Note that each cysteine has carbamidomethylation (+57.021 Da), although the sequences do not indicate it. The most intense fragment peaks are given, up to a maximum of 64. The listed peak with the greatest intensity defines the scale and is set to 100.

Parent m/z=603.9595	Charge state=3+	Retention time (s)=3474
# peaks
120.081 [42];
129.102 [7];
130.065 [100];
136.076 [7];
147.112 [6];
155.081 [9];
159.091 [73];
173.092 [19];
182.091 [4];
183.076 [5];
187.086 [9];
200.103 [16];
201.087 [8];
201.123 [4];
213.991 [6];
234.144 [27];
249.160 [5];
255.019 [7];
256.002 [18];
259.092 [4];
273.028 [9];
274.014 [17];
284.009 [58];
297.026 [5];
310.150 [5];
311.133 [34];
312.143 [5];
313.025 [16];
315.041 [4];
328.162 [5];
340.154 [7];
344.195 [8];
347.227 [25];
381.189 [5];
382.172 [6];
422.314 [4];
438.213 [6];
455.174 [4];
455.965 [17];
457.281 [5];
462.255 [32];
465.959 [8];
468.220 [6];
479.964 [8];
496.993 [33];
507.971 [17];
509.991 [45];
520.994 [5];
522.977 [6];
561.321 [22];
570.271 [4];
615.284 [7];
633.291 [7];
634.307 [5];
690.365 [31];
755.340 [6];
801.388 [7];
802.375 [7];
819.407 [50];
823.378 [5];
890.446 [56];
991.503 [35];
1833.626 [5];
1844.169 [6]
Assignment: QAQASFWTAEEVDLSK
Conf.: firm, 99%
Modified residues: none; Formula: C80H120N20O28; Precursor mass error: -0.8 ppm; Share of listed intensity explained: 54%; Bonds covered: 12 of 15; Protein: Ribonucleoside-diphosphate reductase subunit M2 B (RRM2B, Q7LG56); Position in protein: 58-73; Species: Homo sapiens; Observed mass: 1808.857 Da; Order not shown by the fragments: Q1-A2, A4-F6
Marked peaks: 147.112 y1 +K, 234.144 y2 +S, 347.227 y3 +L, 462.255 y4 +D, 561.321 y5 +V, 690.365 y6 +E, 819.407 y7 +E, 890.446 y8 +A, 991.503 y9 +T, 200.103 b2 +QA, 328.162 b3 +Q, 633.291 b6 +ASF, 129.102 y1-H2O, 801.388 y7-H2O, 802.375 y7-NH3, 182.091 b2-H2O, 183.076 b2-NH3, 310.150 b3-H2O, 311.133 b3-NH3, 381.189 b4-H2O, 382.172 b4-NH3, 468.220 b5-H2O, 615.284 b6-H2O, 155.081 internal-TA-H2O, 173.092 internal-TA, 201.087 internal-AE, 201.123 internal-LS, 259.092 internal-EE, 120.081 imm. F, 159.091 imm. W

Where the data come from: Sample species: Homo sapiens. Proteolytic enzyme: trypsin. Which fragmentation method? HCD.